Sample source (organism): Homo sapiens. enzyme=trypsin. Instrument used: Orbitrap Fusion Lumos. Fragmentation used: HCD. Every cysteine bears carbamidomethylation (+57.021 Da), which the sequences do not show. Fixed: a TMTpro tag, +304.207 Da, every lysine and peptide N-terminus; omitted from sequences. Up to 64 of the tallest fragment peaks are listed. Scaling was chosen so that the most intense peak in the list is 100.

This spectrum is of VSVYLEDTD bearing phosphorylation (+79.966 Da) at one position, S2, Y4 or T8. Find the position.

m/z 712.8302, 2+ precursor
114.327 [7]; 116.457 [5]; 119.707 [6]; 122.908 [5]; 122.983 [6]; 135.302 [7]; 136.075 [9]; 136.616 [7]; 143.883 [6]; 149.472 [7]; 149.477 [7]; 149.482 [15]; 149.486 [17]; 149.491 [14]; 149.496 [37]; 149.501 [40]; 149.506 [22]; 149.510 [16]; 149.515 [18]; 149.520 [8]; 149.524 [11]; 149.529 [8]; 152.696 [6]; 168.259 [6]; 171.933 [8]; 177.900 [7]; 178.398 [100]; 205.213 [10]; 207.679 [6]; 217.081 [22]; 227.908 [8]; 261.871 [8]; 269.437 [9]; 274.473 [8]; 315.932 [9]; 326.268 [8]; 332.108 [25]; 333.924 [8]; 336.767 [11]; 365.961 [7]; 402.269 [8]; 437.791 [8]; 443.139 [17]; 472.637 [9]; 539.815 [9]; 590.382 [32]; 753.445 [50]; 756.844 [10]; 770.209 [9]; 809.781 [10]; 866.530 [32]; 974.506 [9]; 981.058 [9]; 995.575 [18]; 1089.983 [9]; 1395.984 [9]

The modification is located at T8, i.e. VSVYLEDT(ph)D. The signal assigned to b4 at 753.445, b5 at 866.530 and b6 at 995.575 is compatible with T8 and not with Y4. Ion evidence (b3 at 590.382, b4 at 753.445 and b5 at 866.530) fits T8, not S2.

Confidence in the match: 0.99
Ions assigned: 136.075: immonium Y; 217.081: y2-H3PO4; 332.108: y3-H3PO4; 590.382: b3; 753.445: b4; 866.530: b5; 995.575: b6